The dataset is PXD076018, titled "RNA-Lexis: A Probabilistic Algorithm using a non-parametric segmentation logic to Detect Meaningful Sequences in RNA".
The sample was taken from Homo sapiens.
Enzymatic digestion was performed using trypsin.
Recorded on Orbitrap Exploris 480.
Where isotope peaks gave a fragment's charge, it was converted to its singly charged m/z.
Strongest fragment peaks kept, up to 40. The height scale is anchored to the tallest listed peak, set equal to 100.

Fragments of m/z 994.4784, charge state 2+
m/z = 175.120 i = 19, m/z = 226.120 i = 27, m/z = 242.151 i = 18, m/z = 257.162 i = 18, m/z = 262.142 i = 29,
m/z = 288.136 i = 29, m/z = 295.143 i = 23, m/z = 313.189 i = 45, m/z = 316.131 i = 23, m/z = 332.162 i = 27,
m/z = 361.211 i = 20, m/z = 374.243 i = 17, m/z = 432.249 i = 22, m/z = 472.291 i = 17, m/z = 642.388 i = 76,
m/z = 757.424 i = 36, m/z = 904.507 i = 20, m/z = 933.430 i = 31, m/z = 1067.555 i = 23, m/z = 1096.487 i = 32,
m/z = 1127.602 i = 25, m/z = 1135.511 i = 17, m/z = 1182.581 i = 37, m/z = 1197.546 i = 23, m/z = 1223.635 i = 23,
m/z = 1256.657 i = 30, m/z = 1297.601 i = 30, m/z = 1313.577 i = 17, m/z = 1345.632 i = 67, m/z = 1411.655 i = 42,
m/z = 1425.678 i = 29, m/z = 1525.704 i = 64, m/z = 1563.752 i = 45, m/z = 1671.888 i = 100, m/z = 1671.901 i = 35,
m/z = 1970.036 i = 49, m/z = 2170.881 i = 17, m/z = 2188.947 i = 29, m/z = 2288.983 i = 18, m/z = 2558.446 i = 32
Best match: YSVLNNDDYFADVSPLR, 98%
Calculated mass: 1986.9323 Da
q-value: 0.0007
Protein: Lysine-rich nucleolar protein 1 (KNOP1, Q1ED39)
Taxon: Homo sapiens
Neutral mass: 1986.942 Da
Assigned peaks: y(1) (175.120) | y(4) (472.291) | y(7) (757.424) | y(9) (1067.555) | y(10) (1182.581) | y(11) (1297.601) | y(12) (1411.655) | y(13) (1525.704) | b(3)-H2O (332.162)